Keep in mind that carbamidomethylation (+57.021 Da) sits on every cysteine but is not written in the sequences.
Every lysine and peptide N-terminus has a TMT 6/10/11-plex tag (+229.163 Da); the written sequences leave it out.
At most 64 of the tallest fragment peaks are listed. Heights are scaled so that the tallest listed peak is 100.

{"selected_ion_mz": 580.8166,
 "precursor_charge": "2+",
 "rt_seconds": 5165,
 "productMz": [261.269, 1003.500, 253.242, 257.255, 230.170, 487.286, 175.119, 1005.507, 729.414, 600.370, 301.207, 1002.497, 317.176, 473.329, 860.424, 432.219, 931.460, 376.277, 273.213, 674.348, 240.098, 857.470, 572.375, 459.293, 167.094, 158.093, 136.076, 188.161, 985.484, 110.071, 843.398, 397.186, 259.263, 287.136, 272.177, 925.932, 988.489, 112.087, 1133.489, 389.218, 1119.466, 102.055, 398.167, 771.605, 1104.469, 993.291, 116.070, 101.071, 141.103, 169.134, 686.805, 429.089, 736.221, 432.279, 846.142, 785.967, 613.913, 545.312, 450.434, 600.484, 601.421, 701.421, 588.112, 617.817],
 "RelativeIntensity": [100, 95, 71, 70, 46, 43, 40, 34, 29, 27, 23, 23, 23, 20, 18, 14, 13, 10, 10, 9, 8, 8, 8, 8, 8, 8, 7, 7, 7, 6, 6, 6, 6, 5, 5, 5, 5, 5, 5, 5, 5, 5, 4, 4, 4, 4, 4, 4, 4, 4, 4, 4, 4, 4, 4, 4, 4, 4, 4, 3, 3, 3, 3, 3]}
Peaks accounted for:
y1 175.12
y3 432.22
y5 674.35
y6 860.42
b1 301.21
b2 487.29
b3 600.37
b4 729.41
b5 857.47
y1-NH3 158.09
y2-NH3 287.14
y6-NH3 843.40
a1 273.21
a2 459.29
a3 572.38
a4 701.42
imm(Q) 101.07
imm(E) 102.06
imm(R-NH3) 112.09
cleaved tag 230.17
Call: AWIEQER, near certain
Calculated mass: 1159.6189 Da
Precursor mass error: -0.2 ppm
Backbone bonds with an ion: 6 of 6
From protein: Uncharacterized protein (MGAL_10B075733, A0A8B6D3W7)
Location: 54-60
Protein's organism: Mytilus galloprovincialis
Measured neutral mass: 1159.619 Da

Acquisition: Taxon: Mytilus galloprovincialis. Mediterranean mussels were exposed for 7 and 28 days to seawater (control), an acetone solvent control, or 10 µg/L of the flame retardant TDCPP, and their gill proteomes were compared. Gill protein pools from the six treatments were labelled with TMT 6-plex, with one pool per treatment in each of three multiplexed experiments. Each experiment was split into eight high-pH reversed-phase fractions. The sample: run type: fraction series; material: gills; mixed conditions: control, solvent control (acetone) and TDCPP 10 µg/L at 7 and 28 days; extract: high pH reversed-phase peptide fraction; fraction: fraction 3. The proteins were cleaved with trypsin. Instrument = LTQ Orbitrap Elite.